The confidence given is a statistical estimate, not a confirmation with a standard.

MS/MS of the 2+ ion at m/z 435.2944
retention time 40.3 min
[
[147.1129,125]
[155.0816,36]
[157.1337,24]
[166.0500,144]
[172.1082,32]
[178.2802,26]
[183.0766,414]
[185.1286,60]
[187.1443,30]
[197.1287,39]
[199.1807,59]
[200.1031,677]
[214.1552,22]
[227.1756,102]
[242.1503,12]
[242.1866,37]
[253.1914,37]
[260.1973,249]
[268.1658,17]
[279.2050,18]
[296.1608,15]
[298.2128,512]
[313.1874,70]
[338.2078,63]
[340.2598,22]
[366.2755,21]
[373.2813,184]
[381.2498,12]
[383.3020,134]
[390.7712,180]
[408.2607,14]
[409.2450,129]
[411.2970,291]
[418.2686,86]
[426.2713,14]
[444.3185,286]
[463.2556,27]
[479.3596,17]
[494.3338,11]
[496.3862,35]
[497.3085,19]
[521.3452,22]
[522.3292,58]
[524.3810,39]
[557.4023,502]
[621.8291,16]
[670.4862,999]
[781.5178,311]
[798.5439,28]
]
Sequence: AQILALLK
Probability: 0.99
Alternatives: -
Mods: none
Formula: C41H76N10O10
Intensity explained: 83%
Cleavages seen: 7 of 7
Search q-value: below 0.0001
Precursor neutral mass: 868.574 Da
Residues whose order the peaks leave open: none
Fragment assignments: 147.1129 (y1); 157.1337 (internal LA-CO); 172.1082 (a2); 183.0766 (b2-NH3); 185.1286 (internal LA); 199.1807 (internal IL-CO); 200.1031 (b2); 214.1552 (internal QI-CO); 227.1756 (internal IL); 242.1503 (internal QI); 242.1866 (y2-H2O); 260.1973 (y2); 279.2050 (y5 2+); 296.1608 (b3-NH3); 298.2128 (internal ILA); 313.1874 (b3); 373.2813 (y3); 408.2607 (b4-H2O); 409.2450 (b4-NH3); 411.2970 (internal ILAL); 426.2713 (b4); 444.3185 (y4); 497.3085 (b5); 557.4023 (y5); 670.4862 (y6); 781.5178 (y7-NH3); 798.5439 (y7)

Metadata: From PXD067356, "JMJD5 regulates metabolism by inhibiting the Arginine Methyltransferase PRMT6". The study covers Homo sapiens and Mus musculus. Recorded for this sample: genotype: JMJD5 catalytically dead mutant. Enzyme: trypsin. Setup: Orbitrap Fusion Lumos, HCD.